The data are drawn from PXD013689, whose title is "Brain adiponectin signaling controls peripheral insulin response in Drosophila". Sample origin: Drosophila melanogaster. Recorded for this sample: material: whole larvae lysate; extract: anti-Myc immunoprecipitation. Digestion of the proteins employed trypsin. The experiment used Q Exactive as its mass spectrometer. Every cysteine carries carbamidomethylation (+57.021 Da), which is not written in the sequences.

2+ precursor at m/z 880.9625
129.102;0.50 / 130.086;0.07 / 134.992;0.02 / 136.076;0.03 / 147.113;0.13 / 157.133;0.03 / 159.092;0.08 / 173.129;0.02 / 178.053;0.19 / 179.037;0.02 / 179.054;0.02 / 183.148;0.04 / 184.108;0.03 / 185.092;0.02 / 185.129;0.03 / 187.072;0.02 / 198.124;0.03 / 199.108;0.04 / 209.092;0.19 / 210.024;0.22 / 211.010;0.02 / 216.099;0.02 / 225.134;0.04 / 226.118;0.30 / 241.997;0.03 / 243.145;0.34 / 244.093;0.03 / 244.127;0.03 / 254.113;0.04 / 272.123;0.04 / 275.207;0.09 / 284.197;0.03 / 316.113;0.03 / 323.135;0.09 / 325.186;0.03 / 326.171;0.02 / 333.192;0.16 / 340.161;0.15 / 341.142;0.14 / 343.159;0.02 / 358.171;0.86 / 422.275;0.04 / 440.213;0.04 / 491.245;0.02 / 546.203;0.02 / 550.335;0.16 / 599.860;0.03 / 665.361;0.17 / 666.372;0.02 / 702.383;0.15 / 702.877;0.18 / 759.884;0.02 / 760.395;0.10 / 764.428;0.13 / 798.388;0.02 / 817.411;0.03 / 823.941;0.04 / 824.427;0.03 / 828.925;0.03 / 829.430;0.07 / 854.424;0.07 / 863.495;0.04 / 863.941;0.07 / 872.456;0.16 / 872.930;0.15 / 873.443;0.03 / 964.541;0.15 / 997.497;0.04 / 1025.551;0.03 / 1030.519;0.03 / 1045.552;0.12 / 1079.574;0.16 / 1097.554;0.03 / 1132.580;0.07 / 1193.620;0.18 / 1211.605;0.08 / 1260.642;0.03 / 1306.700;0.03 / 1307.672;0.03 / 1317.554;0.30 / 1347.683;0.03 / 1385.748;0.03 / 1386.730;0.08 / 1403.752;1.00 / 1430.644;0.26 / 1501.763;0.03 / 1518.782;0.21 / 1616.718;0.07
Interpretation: NKDPLNDTVVDQFKK
Estimated probability: 99%
Alternative assignments: n/a
Formula: C77H125N21O26 | Monoisotopic mass: 1759.9105 Da | Precursor mass error: -0.0 ppm | Share of listed intensity explained: 63% | Cleavages seen: 14 of 14
Explained peaks: y1 (147.113), y2 (275.207), y3 (422.275), y4 (550.335), y5 (665.361), y6 (764.428), y7 (863.495), y8 (964.541), y9 (1079.574), y10 (1193.620), y11 (1306.700), y12 (1403.752), y12(2+) (702.383), y13 (1518.782), y13(2+) (759.884), y14(2+) (823.941), b2 (243.145), b3 (358.171), b9 (997.497), b11 (1211.605), y1-H2O (129.102), y1-NH3 (130.086), y12-H2O (1385.748), y12-NH3 (1386.730), y13-NH3 (1501.763), b2-H2O (225.134), b2-NH3 (226.118), b3-H2O (340.161), b3-NH3 (341.142), prec-NH3(2+) (872.456), int DQ-CO (216.099), int DQ (244.093), int KD (244.127), int PLN (325.186), int DPL (326.171), int LND (343.159), int DPLN (440.213)